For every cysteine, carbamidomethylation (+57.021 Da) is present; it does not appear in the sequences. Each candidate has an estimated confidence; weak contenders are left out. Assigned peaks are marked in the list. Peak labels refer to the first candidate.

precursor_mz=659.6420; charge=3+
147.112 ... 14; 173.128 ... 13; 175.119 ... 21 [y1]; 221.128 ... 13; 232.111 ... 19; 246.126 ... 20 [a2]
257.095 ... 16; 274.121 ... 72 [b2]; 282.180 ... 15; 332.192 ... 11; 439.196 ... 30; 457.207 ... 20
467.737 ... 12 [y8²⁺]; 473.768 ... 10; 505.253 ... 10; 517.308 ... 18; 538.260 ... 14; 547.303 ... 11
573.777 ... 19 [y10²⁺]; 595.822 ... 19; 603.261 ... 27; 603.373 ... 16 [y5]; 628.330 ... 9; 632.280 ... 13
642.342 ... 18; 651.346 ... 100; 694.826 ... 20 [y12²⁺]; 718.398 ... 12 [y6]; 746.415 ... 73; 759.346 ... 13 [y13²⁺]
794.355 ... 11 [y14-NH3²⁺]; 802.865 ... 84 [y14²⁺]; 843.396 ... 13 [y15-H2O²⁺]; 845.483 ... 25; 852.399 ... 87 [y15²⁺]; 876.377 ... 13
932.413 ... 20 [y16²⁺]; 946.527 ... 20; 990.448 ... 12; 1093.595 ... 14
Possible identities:
  LCVSENQPDTDDKSGRR: 99%
Formula: C77H129N27O32S
Calculated mass: 1975.9018 Da
Share of listed intensity explained: 43%
From protein: Telomeric repeat-binding factor 1 (Terf1, P70371)
Organism: Mus musculus
Observed mass: 1975.904 Da
Residues whose order the peaks leave open: N6-Q7, P8-D9, T10-D11, K13-R16

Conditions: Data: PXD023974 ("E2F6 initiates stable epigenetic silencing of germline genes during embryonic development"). The sample originates from Mus musculus. MS instrument: Q Exactive Plus.